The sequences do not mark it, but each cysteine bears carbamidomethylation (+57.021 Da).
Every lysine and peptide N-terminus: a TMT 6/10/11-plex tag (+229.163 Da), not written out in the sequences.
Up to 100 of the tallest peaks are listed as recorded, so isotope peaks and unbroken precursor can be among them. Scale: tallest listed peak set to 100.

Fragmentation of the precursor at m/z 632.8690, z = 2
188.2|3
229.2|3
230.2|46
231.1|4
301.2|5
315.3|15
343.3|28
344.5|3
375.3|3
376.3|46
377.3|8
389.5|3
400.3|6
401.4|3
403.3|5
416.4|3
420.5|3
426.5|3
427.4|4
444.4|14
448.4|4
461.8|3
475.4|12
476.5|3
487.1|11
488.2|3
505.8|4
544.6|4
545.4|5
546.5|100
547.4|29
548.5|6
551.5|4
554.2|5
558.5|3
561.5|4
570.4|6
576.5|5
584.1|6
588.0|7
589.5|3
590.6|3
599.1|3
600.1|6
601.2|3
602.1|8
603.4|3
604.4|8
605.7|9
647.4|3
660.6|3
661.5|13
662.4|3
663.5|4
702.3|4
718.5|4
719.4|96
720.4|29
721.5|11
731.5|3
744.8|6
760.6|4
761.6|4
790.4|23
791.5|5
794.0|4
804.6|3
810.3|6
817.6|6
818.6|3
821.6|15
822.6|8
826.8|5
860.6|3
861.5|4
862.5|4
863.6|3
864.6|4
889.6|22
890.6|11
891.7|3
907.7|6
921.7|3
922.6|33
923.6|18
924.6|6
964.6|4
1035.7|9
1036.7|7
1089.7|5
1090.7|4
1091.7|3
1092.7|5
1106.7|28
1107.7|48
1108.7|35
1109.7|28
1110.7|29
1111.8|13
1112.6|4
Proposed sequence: LTCDAVK (confidence 99%)
Mods: only the fixed ones
Calculated monoisotopic mass: 1263.7263 Da
Precursor mass error: -2.2 ppm
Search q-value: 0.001
Source protein: Uncharacterized protein (PECAL_2P28370, A0A8J2WIC1)
Protein positions: 315-321
Peaks accounted for:
m/z 315.3: a1
m/z 343.3: b1
m/z 376.3: y1
m/z 377.3: y1 M+1
m/z 416.4: a2
m/z 426.5: b2-H2O
m/z 444.4: b2
m/z 475.4: y2
m/z 476.5: y2 M+1
m/z 546.5: y3
m/z 547.4: y3 M+1
m/z 576.5: a3
m/z 604.4: b3
m/z 661.5: y4
m/z 662.4: y4 M+1
m/z 719.4: b4
m/z 720.4: b4 M+1
m/z 790.4: b5
m/z 791.5: b5 M+1
m/z 821.6: y5
m/z 822.6: y5 M+1
m/z 889.6: b6
m/z 890.6: b6 M+1
m/z 922.6: y6
m/z 923.6: y6 M+1

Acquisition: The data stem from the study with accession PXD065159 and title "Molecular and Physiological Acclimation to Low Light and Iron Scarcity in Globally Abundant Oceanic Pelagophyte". The sample was sourced from Pelagomonas calceolata. Recorded for this sample: strain: CCMP1756; material: cells; medium: Aquil synthetic seawater; mixed conditions: iron replete, deplete and resupply at high and low light, day and night, plus pooled reference; fraction: 10. Protein cleavage by trypsin. The fragmentation method was CID, and the measurements were made on LTQ Orbitrap Velos. Fragments were measured at unit resolution, so match them within 0.5 m/z.